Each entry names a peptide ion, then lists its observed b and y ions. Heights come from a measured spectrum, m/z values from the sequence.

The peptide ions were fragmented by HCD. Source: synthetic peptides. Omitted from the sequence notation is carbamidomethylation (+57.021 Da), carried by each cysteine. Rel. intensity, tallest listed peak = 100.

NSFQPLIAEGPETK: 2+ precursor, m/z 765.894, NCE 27
* 1054.58 (I=100) y10+
* 349.15 (I=35) b3+
* 731.36 (I=24) y7+
* 202.08 (I=19) b2+
* 531.28 (I=16) y5+
* 477.21 (I=15) b4+
* 366.18 (I=10) y7++
* 527.79 (I=10) y10++
* 844.44 (I=9) y8+
* 1182.64 (I=9) y11+
* 660.32 (I=8) y6+
* 474.26 (I=4) y4+
* 957.53 (I=4) y9+
* 800.43 (I=3) b7+
* 1329.70 (I=3) y12+
* 248.16 (I=2) y2+
* 591.82 (I=2) y11++
* 687.35 (I=2) b6+
* 147.11 (I=1) y1+

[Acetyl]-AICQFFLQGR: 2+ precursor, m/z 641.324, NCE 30
* 767.42 (I=100) y6+
* 895.48 (I=92) y7+
* 620.35 (I=84) y5+
* 232.14 (I=74) y2+
* 473.28 (I=69) y4+
* 1055.51 (I=68) y8+
* 528.26 (I=59) y8++
* 662.30 (I=59) b5+
* 360.20 (I=55) y3+
* 227.14 (I=36) b2+
* 387.17 (I=29) b3+
* 584.80 (I=26) y9++
* 515.23 (I=23) b4+
* 175.12 (I=14) y1+
* 809.37 (I=12) b6+
* 1168.59 (I=2) y9+

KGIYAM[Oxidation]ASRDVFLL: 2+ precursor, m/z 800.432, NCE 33
* 678.34 (I=100) b12++
* 555.27 (I=89) b10++
* 299.21 (I=84) b3+
* 604.81 (I=77) b11++
* 462.27 (I=47) b4+
* 734.88 (I=47) b13++
* 245.19 (I=45) y2+
* 186.12 (I=41) b2+
* 920.52 (I=39) y8+
* 1138.59 (I=30) y10+
* 533.31 (I=28) b5+
* 849.48 (I=22) y7+
* 1301.66 (I=22) y11+
* 1067.56 (I=17) y9+
* 132.10 (I=14) y1+
* 1208.61 (I=11) b11+
* 762.45 (I=9) y6+
* 497.76 (I=6) b9++
* 680.34 (I=6) b6+
* 1109.54 (I=6) b10+
* 1355.68 (I=6) b12+
* 392.25 (I=5) y3+
* 751.38 (I=5) b7+
* 994.51 (I=3) b9+
* 838.41 (I=2) b8+